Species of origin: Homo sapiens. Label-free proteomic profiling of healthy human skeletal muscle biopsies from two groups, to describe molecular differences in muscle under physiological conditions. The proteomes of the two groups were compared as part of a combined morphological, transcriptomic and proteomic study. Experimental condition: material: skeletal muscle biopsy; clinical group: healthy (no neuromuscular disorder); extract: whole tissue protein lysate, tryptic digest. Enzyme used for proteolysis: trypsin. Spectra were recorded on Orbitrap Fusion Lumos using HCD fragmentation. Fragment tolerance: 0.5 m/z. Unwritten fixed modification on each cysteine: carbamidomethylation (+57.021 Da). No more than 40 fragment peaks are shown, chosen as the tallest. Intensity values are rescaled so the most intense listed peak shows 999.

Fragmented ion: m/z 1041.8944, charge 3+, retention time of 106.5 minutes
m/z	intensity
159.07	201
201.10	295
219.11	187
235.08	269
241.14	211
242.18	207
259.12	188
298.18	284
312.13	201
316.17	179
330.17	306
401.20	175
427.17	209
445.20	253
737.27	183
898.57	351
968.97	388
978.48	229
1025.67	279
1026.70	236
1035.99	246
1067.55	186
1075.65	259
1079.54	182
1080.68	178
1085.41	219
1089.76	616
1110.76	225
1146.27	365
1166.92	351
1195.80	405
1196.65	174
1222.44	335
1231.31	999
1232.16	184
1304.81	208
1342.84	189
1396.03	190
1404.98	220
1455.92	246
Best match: YAVDDVQYVDEIASVLTSQKPSVLLTLR at M+1
Match probability: 85%
Modified residues: none | Chemical formula: C140H228N34O46 | Share of listed intensity explained: 20% | Backbone bonds with an ion: 8 of 27 | Protein match: Xaa-Pro dipeptidase (PEPD, P12955) | Residues: 121-148 | Species: Homo sapiens | Measured neutral mass: 3122.661 Da (M+1 peak) | Order taken from the database: Y1-A2, V3-Q7, V9-D10, E11-V15, T17-K20, S22-R28
What each peak is: y8 (898.57), y21^2 (1166.92), b2 (235.08), y13 (1455.92), y18^2 (978.48), y20^2 (1085.41), y12 (1342.84), b3-18 (316.17), y7^2 (401.20)